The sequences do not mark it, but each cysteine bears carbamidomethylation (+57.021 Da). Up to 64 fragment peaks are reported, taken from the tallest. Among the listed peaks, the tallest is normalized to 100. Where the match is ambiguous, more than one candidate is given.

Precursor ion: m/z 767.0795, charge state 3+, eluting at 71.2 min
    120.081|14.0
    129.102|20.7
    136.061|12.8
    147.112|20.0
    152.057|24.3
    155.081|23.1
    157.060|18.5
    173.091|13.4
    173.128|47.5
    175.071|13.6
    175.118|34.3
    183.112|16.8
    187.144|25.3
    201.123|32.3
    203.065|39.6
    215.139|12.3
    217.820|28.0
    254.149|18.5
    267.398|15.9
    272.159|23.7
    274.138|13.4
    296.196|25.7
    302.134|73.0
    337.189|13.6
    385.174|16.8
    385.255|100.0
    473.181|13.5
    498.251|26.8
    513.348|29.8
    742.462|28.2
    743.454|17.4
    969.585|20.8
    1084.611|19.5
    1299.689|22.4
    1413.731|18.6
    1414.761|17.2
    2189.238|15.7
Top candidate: SDVLTVATVNSQDQVTQKPLR - 0.99
PTMs: none | Elemental formula: C97H167N29O35 | Theoretical neutral mass: 2298.2179 Da | Precursor error: -0.6 ppm | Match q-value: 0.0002 | Protein: DNA-binding protein Fis (fis, B4EX21)
Matched peaks: y3 = 385.255, b3 = 302.134, internal TV-CO = 173.128, b2 = 203.065, y1 = 175.118, internal TV = 201.123, y4 = 513.348, y6 = 742.462, b5-H2O = 498.251, internal LT-CO = 187.144, internal TVA = 272.159, internal AT-H2O = 155.081, y11 = 1299.689, y8 = 969.585, y9 = 1084.611, y12 = 1413.731, internal TVA-H2O = 254.149, internal TV-H2O = 183.112, a2 = 175.071, internal AT = 173.091, a3 = 274.138, internal LT = 215.139

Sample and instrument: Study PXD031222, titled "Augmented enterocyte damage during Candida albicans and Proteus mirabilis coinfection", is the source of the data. Species listed for the study: Candida albicans and Proteus mirabilis HI4320. The sample: strain: HI4320; medium: KBM cell culture medium; treatment: none (unconditioned medium); time: 5 h. The protein sample was treated with trypsin for digestion. Spectrometer: Q Exactive HF.